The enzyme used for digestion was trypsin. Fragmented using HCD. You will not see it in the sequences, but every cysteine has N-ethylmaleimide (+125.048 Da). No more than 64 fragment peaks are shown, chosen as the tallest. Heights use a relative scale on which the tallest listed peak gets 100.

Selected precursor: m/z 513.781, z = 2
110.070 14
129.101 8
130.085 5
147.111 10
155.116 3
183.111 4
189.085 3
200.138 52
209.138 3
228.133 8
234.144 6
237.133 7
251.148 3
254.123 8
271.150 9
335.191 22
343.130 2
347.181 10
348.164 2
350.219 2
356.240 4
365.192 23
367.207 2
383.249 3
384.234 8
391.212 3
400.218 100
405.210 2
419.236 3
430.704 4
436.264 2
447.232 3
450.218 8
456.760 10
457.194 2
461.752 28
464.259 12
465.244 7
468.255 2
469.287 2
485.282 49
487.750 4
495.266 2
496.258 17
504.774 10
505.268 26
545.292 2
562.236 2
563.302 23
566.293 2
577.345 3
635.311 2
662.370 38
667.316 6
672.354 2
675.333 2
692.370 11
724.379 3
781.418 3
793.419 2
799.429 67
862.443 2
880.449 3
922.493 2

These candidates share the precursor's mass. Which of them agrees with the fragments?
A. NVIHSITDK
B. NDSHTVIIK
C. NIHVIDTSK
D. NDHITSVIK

Option C.

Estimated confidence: high, 99%
Matched peaks: y(7)++ (400.218), y(7) (799.429), a(2) (200.138), y(6) (662.370), prec-NH3++ (505.268), y(5) (563.302), b(3) (365.192), y(3) (335.191), H immonium (110.070), b(4) (464.259), b(6) (692.370), b(3)-H2O (347.181), y(8)++ (456.760), y(1) (147.111), prec-H2O++ (504.774), y(1)-H2O (129.101), b(2) (228.133), y(4) (450.218), int HVID (465.244), int HV (237.133), y(2) (234.144), y(1)-NH3 (130.085), y(7)-H2O (781.418), int HV-CO (209.138), b(5) (577.345), y(7)-H2O++ (391.212), int TS (189.085), b(4)-NH3 (447.232), b(8) (880.449), int IH (251.148), b(3)-NH3 (348.164), int IHV (350.219), y(5)-H2O (545.292), b(7) (793.419), b(8)-H2O (862.443), a(4) (436.264)